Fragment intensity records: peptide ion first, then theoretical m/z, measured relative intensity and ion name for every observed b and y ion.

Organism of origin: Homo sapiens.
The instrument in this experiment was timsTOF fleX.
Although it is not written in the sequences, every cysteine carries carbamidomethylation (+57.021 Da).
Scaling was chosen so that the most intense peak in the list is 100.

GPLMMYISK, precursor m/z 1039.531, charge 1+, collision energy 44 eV
510.292|61 <y4+>
530.247|72 <b5+>
641.333|52 <y5+>
693.310|26 <b6+>
806.394|100 <b7+>
893.426|82 <b8+>

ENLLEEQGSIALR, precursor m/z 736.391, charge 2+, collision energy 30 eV
244.093|51 <b2+>
288.203|100 <y2+>
357.177|50 <b3+>
359.240|38 <y3+>
470.261|24 <b4+>
472.324|42 <y4+>
559.356|64 <y5+>
599.304|50 <b5+>
616.378|51 <y6+>
728.346|50 <b6+>
744.436|30 <y7+>
856.405|28 <b7+>
873.479|61 <y8+>
913.426|16 <b8+>
1000.458|42 <b9+>
1002.521|74 <y9+>
1113.542|23 <b10+>
1115.605|31 <y10+>
1228.690|28 <y11+>
1297.663|22 <b12+>

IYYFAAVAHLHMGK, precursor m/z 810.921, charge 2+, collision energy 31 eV
472.234|86 <y4+>
587.286|75 <b4+>
658.324|31 <b5+>
722.377|79 <y6+>
899.466|71 <b8+>
963.519|100 <y9+>
1344.688|42 <y12+>

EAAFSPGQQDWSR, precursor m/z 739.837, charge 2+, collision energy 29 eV
272.124|62 <b3+>
419.193|33 <b4+>
506.225|99 <b5+>
563.257|97 <y4+>
691.316|36 <y5+>
788.357|91 <b8+>
876.396|73 <y7+>
973.449|57 <y8+>
1060.481|100 <y9+>
1207.549|60 <y10+>
1278.586|39 <y11+>
1304.554|11 <b12+>

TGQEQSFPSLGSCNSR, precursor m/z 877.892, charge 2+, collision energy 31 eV
416.178|100 <b4+>
631.268|41 <b6+>
778.337|57 <b7+>
977.447|78 <y9+>
1124.515|52 <y10+>
1468.649|42 <y13+>

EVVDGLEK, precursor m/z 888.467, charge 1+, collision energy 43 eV
276.155|77 <y2+>
446.261|55 <y4+>
561.288|56 <y5+>
613.319|38 <b6+>
660.356|100 <y6+>
742.362|36 <b7+>

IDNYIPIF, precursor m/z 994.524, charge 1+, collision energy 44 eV
343.161|37 <b3+>
376.223|51 <y3+>
489.307|15 <y4+>
506.225|100 <b4+>
619.309|94 <b5+>
716.361|60 <b6+>
829.445|23 <b7+>

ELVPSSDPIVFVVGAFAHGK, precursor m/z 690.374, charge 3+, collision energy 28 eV
243.134|35 <b2+>
342.202|34 <b3+>
671.388|5 <y13++>
687.357|24 <y7+>
772.417|30 <y15++>
786.426|44 <y8+>
815.933|28 <y16++>
864.459|100 <y17++>
885.494|18 <y9+>
913.994|16 <y18++>
938.483|13 <b9+>
1032.562|27 <y10+>
1131.631|21 <y11+>